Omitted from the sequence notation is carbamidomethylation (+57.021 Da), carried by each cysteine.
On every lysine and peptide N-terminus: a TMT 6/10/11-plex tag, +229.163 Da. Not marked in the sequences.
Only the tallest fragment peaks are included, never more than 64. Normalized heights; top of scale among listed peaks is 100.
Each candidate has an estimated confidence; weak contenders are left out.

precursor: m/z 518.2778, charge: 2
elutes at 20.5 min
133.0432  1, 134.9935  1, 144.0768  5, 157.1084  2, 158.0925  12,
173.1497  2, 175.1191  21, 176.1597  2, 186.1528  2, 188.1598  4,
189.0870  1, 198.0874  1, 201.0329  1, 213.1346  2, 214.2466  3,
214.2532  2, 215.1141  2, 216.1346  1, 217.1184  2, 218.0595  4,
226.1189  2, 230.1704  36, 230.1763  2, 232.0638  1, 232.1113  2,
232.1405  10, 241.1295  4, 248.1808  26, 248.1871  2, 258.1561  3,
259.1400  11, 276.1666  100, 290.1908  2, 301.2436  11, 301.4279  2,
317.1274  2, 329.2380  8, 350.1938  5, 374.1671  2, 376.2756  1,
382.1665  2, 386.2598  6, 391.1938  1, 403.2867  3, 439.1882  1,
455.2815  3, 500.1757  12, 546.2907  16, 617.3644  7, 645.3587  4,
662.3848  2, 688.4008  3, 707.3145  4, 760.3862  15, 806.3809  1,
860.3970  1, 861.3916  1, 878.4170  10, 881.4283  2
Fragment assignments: 175.1191 -> y1, 276.1666 -> y2, 391.1938 -> y3, 707.3145 -> y6, 329.2380 -> b1, 386.2598 -> b2, 546.2907 -> b3, 645.3587 -> b4, 760.3862 -> b5, 157.1084 -> y1-H2O, 158.0925 -> y1-NH3, 258.1561 -> y2-H2O, 259.1400 -> y2-NH3, 374.1671 -> y3-NH3, 301.2436 -> a1, 617.3644 -> a4, 218.0595 -> int GC, 317.1274 -> int GCV, 133.0432 -> imm(C(cam)), 230.1704 -> intact tag
Best candidate: VGCVDTR
Confidence in the match: 0.99
Modifications: only the fixed ones | Elemental formula: C39[13C]4H75N12[15N]O14S | Share of listed intensity explained: 67% | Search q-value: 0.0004 | From protein: Fibrillin-1 (Fbn1, Q61554) | Location: 1526-1532 | Observed mass: 1034.541 Da | Order not shown by the fragments: none

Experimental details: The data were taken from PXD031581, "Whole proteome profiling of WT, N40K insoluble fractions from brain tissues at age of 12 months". The sample comes from Mus musculus. The sample: run type: fraction series; material: hippocampus; time: 12 months of age; extract: RIPA-insoluble fraction (8 M urea, 2% SDS); tmt mix: wild type and N40K transgenic; fraction: 34. Peptides were generated by digestion with trypsin. Instrument: Q Exactive HF; fragmentation: HCD.